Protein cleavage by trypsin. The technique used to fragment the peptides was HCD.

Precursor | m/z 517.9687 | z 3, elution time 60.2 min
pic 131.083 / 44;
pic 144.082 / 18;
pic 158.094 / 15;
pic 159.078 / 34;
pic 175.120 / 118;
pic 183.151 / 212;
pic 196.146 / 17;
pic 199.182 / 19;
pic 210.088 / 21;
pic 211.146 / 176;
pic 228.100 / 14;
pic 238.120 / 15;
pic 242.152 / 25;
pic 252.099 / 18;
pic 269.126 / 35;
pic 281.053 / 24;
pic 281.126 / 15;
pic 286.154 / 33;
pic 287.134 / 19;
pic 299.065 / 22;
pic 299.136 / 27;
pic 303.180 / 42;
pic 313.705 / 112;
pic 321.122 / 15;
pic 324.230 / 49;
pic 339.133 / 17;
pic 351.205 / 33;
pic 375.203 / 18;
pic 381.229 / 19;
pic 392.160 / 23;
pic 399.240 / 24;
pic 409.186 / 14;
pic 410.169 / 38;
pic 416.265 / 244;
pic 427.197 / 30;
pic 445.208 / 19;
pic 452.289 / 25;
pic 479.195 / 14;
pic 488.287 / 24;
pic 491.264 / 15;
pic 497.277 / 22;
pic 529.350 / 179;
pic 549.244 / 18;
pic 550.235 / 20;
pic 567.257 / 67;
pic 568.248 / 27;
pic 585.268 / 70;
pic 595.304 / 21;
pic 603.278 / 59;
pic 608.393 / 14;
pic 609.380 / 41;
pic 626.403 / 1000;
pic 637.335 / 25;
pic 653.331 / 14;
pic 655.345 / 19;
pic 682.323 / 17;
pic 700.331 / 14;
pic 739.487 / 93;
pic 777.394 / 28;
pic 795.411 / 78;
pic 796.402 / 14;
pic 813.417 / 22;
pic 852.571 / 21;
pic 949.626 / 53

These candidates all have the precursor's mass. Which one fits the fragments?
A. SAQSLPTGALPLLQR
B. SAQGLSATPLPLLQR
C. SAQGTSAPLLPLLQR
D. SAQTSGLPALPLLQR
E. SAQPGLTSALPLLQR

SAQGTSAPLLPLLQR (C).

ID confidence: 99%
Matched peaks: 626.403 [y5]; 416.265 [y3]; 183.151 [PL-CO internal]; 529.350 [y4]; 211.146 [PL internal]; 175.120 [y1]; 313.705 [y5²⁺]; 739.487 [y6]; 795.411 [b9-H2O]; 585.268 [b7-H2O]; 603.278 [b7]; 949.626 [y8]; 324.230 [PLL internal]; 131.083 [a2]; 303.180 [y2]; 609.380 [y5-NH3]; 269.126 [b3-H2O]; 159.078 [b2]; 286.154 [y2-NH3]; 427.197 [b5-H2O]; 242.152 [LQ internal]; 452.289 [PLLQ internal]; 399.240 [y3-NH3]; 813.417 [b9]; 852.571 [y7]; 445.208 [b5]; 287.134 [b3]; 682.323 [b8-H2O]; 158.094 [y1-NH3]; 700.331 [b8]